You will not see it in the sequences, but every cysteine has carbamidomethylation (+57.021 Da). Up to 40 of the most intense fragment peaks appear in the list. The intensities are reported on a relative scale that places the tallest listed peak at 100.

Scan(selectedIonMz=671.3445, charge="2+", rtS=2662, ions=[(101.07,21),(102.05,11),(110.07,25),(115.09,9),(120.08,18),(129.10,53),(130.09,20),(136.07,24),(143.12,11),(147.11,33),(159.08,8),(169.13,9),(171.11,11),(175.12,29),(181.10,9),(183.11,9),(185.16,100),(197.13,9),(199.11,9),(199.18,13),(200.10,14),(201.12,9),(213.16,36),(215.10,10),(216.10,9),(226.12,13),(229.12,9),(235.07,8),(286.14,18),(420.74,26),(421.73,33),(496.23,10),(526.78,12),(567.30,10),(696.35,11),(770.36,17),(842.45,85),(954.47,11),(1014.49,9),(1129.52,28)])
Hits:
- IVDGDPGGHFTVK | 90%
Elemental formula: C60H92N16O19; Calculated mass: 1340.6725 Da; Precursor error: +1.5 ppm; Intensity explained: 59%; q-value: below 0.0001; Measured neutral mass: 1340.674 Da; Residues whose order the peaks leave open: I1-V2, G4-D5, P6-V12
Peaks accounted for: immonium H (110.07); immonium F (120.08); y1-H2O (129.10); y1-NH3 (130.09); y1 (147.11); internal TV-H2O (183.11); a2 (185.16); internal TV (201.12); b2 (213.16); internal VD (215.10); y8²⁺ (421.73); internal PGGHF (496.23); y8 (842.45); y10 (1014.49); y11 (1129.52)

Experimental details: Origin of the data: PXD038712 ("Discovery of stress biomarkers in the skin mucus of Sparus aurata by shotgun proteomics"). Organism: Sparus aurata. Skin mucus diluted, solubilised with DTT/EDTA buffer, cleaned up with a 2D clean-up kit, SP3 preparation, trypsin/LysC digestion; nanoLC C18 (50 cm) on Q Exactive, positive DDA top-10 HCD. Sample conditions: material: skin mucus; treatment: hypoxia. The proteins were cleaved with trypsin. Spectra from Q Exactive.